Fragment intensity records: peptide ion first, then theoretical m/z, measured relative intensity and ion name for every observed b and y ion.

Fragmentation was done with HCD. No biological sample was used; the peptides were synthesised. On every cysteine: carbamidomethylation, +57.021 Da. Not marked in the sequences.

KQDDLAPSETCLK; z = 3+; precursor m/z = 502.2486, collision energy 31
147.113	8	y1
257.161	2	b2
260.197	3	y2
372.188	6	b3
417.705	100	y7 2+
420.228	10	y3
487.215	43	b4
521.275	19	y4
600.299	74	b5
650.318	22	y5
671.336	45	b6
737.350	72	y6
834.403	79	y7

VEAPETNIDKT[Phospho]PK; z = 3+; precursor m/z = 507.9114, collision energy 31
147.113	41	y1
229.118	97	b2
244.166	66	y2
300.155	12	b3
425.180	7	y3
498.742	17	y8 2+
553.275	13	y4
611.789	100	y10 2+
647.308	44	y11 2+
668.302	19	y5
711.829	8	y12 2+
741.341	6	b7
781.386	16	y6
895.428	11	y7
996.476	20	y8
1125.519	9	y9
1222.572	6	y10

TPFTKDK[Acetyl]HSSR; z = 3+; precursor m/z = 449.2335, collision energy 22
199.108	15	b2
328.677	54	y5 2+
346.176	5	b3
349.183	10	y3
430.729	2	b7 2+
450.238	12	y7 2+
486.242	5	y4
499.259	7	b8 2+
500.762	31	y8 2+
574.296	100	y9 2+
622.823	31	y10 2+
690.346	17	b6

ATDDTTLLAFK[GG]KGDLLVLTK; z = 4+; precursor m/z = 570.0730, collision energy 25
147.113	2	y1
173.092	22	b2
248.160	4	y2
361.245	4	y3
403.146	2	b4
459.282	3	y11 3+
460.313	6	y4
482.961	10	y12 3+
493.816	4	y9 2+
504.194	2	b5
520.656	17	y13 3+
558.350	3	y14 3+
573.397	4	y5
592.033	1	y15 3+
605.241	8	b6
614.885	10	y10 2+
625.715	7	y16 3+
664.058	8	y17 3+
686.481	2	y6
688.419	45	y11 2+
702.400	66	y18 3+
718.325	15	b7
723.938	100	y12 2+
736.083	28	y19 3+
780.480	64	y13 2+
831.409	4	b8
837.022	19	y14 2+
858.529	3	y8
887.545	14	y15 2+
938.069	9	y16 2+
986.624	2	y9
995.583	4	y17 2+
1053.096	1	y18 2+

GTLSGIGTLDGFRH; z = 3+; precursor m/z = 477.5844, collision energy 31
156.077	100	y1
159.076	31	b2
258.638	4	y4 2+
272.160	5	b3
312.178	8	y2
316.151	6	y5 2+
359.193	6	b4
372.693	8	y6 2+
423.217	6	y7 2+
451.728	32	y8 2+
459.246	6	y3
508.270	13	y9 2+
516.268	46	y4
536.780	22	y10 2+
580.296	46	y11 2+
631.295	55	y5
636.838	11	y12 2+
744.379	31	y6
845.426	16	y7
902.448	59	y8
1072.553	4	y10

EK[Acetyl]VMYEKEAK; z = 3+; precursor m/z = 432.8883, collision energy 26
147.113	7	y1
218.150	23	y2
238.147	3	y4 2+
300.155	5	b2
302.669	2	y5 2+
347.193	6	y3
384.200	39	y6 2+
399.224	6	b3
449.721	100	y7 2+
475.287	17	y4
499.255	76	y8 2+
530.264	2	b4
584.308	7	y9 2+
604.330	25	y5
767.393	60	y6
898.434	18	y7

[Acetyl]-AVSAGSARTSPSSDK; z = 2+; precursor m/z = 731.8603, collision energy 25
147.113	44	y1
213.123	41	b2
262.140	43	y2
300.155	36	b3
349.172	24	y3
371.193	9	b4
428.214	14	b5
436.204	7	y4
515.246	18	b6
518.257	8	y10 2+
533.257	95	y5
546.768	18	y11 2+
582.286	28	y12 2+
620.289	15	y6
625.802	100	y13 2+
675.336	72	y14 2+
721.336	15	y7
742.384	15	b8
843.432	11	b9
877.437	9	y8
930.464	100	b10
948.474	13	y9
1035.506	18	y10
1092.528	66	y11
1114.549	15	b12
1163.565	29	y12
1201.581	21	b13
1250.597	38	y13
1316.608	40	b14

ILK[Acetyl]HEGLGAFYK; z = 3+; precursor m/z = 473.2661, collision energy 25
147.113	6	y1
227.175	10	b2
267.674	3	b4 2+
310.176	6	y2
332.195	4	b5 2+
349.697	1	y6 2+
360.706	5	b6 2+
397.281	2	b3
417.248	2	b7 2+
445.758	1	b8 2+
457.245	6	y3
481.277	2	b9 2+
511.259	15	y9 2+
528.282	3	y4
534.340	3	b4
585.303	23	y5
596.311	100	y10 2+
652.854	90	y11 2+
698.387	3	y6
720.404	7	b6
755.409	8	y7
884.451	6	y8
961.547	2	b9
1021.510	6	y9
1108.615	2	b10

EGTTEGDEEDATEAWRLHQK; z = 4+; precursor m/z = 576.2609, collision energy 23
187.071	3	b2
288.119	3	b3
389.167	3	b4
452.234	6	y11 3+
469.770	4	y7 2+
495.248	3	y12 3+
518.209	10	b5
534.291	13	y8 2+
538.262	3	y13 3+
575.231	3	b6
584.815	46	y9 2+
595.611	22	y15 3+
620.333	40	y10 2+
638.626	6	y16 3+
672.308	6	y17 3+
677.847	100	y11 2+
690.258	15	b7
742.368	48	y12 2+
806.889	15	y13 2+
819.300	12	b8
864.403	3	y14 2+
892.914	3	y15 2+
1063.370	3	b10

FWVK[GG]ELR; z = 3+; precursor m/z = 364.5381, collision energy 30
175.119	35	y1
288.203	69	y2
330.195	9	y4 2+
334.155	52	b2
379.730	21	y5 2+
417.246	100	y3
433.223	3	b3
472.769	2	y6 2+
659.383	55	y4
758.452	14	y5

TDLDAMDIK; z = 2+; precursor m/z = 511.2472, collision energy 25
147.113	6	y1
217.082	69	b2
260.197	20	y2
330.166	12	b3
375.224	6	y3
403.210	9	y7 2+
445.193	9	b4
506.264	11	y4
516.230	3	b5
577.301	31	y5
692.328	69	y6
762.297	4	b7
805.412	100	y7
920.439	20	y8

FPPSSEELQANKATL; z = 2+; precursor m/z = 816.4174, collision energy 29
132.102	1	y1
233.150	7	y2
245.128	49	b2
304.187	2	y3
342.181	4	b3
429.213	4	b4
432.282	7	y4
516.245	2	b5
546.325	6	y5
617.362	10	y6
645.288	3	b6
664.828	2	b12 2+
694.357	13	y13 2+
700.346	12	b13 2+
742.883	100	y14 2+
745.420	6	y7
750.870	12	b14 2+
774.330	4	b7
858.504	5	y8
887.415	7	b8
987.547	5	y9
1015.473	7	b9
1086.510	6	b10
1116.589	3	y10
1200.553	4	b11
1203.622	6	y11
1290.654	7	y12
1328.648	1	b12
1387.706	90	y13
1399.685	3	b13

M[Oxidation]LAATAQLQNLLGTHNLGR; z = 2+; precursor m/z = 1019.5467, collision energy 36
175.119	20	y1
232.140	10	y2
261.127	98	b2
332.164	93	b3
345.224	14	y3
403.201	14	b4
459.267	23	y4
504.249	10	b5
575.286	8	b6
596.326	43	y5
697.374	9	y6
754.395	100	y7
867.480	69	y8
980.564	33	y9
1094.607	78	y10
1222.665	85	y11
1335.749	76	y12
1463.808	52	y13
1534.845	61	y14
1635.893	33	y15